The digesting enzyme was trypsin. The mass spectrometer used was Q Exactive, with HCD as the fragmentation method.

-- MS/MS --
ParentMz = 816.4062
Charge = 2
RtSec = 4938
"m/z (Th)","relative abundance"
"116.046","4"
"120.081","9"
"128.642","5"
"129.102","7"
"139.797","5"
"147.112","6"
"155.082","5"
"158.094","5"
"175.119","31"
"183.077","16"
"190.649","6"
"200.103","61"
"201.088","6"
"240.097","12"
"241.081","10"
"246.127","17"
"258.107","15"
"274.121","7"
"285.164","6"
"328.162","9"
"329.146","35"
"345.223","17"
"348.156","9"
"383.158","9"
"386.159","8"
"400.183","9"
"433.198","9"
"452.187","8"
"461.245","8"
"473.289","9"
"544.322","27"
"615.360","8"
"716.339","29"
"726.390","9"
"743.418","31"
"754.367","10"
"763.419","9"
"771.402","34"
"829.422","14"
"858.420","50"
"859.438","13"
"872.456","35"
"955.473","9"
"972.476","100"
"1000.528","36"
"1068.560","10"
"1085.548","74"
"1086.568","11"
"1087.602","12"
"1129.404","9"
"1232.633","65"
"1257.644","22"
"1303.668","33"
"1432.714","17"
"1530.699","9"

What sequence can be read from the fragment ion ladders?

For the precursor at m/z 816.4062 in charge state 2+, the neutral mass is 1630.798 Da.

The y ladder begins at 19.018 (water plus a proton) and is read from the C-terminus:
y1 175.119: +156.101 = R
y3 433.198: +258.079 = maybe E + E
y? 771.402: +338.204 = unidentified residues
y? 858.420: +87.018 = S
y? 972.476: +114.056 = N
y? 1085.548: +113.072 = L/I
y? 1232.633: +147.085 = F
y? 1303.668: +71.035 = A
y? 1432.714: +129.046 = E
Taking the last y ion from MH+ leaves 199.09 = a gap, perhaps A + Q

b series, N-terminal residue first, counted from a proton (1.007):
b2 200.103: +199.096 = a gap, perhaps A + Q
b3 329.146: +129.043 = E
b4 400.183: +71.037 = A

Reading, N- to C-terminus: (199.096 Da)EAFLNS(338.204 Da)(258.079 Da)R (unresolved stretches are given as masses). L = Leu or Ile.

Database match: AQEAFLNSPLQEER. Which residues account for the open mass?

199.096 = AQ (calculated 199.096)
338.204 = PLQ (calculated 338.195)
258.079 = EE (calculated 258.085)
Total: 1630.795 Da calculated, 1630.798 Da from the precursor.

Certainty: high
What each peak is: {"120.081": "immonium F", "158.094": "y(1)-NH3", "175.119": "y(1)", "183.077": "b(2)-NH3", "200.103": "b(2)", "201.088": "EA internal", "240.097": "QE-H2O internal", "258.107": "QE internal", "329.146": "b(3)", "348.156": "EAF internal", "383.158": "b(4)-NH3", "400.183": "b(4)", "433.198": "y(3)", "754.367": "y(6)-NH3", "771.402": "y(6)", "858.420": "y(7)", "972.476": "y(8)", "1085.548": "y(9)", "1232.633": "y(10)", "1303.668": "y(11)", "1432.714": "y(12)"}